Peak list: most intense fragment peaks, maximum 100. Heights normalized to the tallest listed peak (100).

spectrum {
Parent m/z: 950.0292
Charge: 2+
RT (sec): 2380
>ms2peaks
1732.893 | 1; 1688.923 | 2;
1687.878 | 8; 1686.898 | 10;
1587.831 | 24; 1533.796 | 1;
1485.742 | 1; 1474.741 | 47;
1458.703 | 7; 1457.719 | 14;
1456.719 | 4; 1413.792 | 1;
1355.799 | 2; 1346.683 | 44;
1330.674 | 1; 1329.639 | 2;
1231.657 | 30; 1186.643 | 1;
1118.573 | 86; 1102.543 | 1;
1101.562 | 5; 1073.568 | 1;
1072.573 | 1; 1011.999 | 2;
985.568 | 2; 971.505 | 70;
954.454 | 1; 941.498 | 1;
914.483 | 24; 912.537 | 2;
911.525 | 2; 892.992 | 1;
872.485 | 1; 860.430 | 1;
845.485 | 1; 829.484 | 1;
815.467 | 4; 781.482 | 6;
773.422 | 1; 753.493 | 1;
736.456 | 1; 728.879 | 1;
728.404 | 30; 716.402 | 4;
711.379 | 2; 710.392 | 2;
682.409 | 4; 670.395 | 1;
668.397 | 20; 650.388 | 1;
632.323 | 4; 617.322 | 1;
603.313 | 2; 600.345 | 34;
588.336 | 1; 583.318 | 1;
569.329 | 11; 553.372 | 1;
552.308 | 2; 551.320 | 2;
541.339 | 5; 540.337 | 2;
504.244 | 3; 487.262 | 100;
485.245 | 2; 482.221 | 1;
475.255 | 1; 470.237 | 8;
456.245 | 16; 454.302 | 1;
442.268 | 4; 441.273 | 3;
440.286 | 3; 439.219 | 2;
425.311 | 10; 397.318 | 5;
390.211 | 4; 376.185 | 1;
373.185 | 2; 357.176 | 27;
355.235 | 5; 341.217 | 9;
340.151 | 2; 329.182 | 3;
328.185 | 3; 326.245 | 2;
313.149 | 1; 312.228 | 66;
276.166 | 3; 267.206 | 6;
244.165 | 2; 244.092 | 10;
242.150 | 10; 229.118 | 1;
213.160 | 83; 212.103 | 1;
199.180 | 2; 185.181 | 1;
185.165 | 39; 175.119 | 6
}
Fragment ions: [(175.119, "y1 +R"), (276.166, "y2 +T"), (390.211, "y3 +N"), (487.262, "y4 +P"), (600.345, "y5 +L"), (728.404, "y6 +Q"), (914.483, "y7 +W"), (971.505, "y8 +G"), (1118.573, "y9 +F"), (1231.657, "y10 +I"), (1346.683, "y11 +D"), (1474.741, "y12 +Q"), (1587.831, "y13 +I"), (1686.898, "y14 +V"), (213.160, "b2 +VI"), (312.228, "b3 +V"), (425.311, "b4 +I"), (553.372, "b5 +Q"), (668.397, "b6 +D"), (781.482, "b7 +I"), (985.568, "b9 +FG"), (373.185, "y3-NH3"), (470.237, "y4-NH3"), (583.318, "y5-NH3"), (710.392, "y6-H2O"), (711.379, "y6-NH3"), (1456.719, "y12-H2O"), (1457.719, "y12-NH3"), (650.388, "b6-H2O"), (911.525, "b8-NH3"), (185.165, "a2"), (397.318, "a4"), (212.103, "internal PN"), (229.118, "internal DI"), (242.150, "internal IQ"), (244.092, "internal QD"), (313.149, "internal PNT"), (326.245, "internal IVI"), (341.217, "internal VIQ"), (357.176, "internal IQD"), (376.185, "internal DIF"), (454.302, "internal IVIQ"), (456.245, "internal VIQD"), (504.244, "internal QDIF")]
Best match: VIVIQDIFGWQLPNTR, secure
Molecular formula: C89H139N23O23
Calculated mass: 1898.0414 Da
Observed mass: 1898.044 Da

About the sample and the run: The sample originates from Homo sapiens. Conditions of this sample: run type: fraction series; strain: MHCC97H; material: cells; health: hepatocellular carcinoma; method: Q Exactive, data-dependent LC-MS/MS; fraction: fraction 21. Precursors were fragmented using HCD.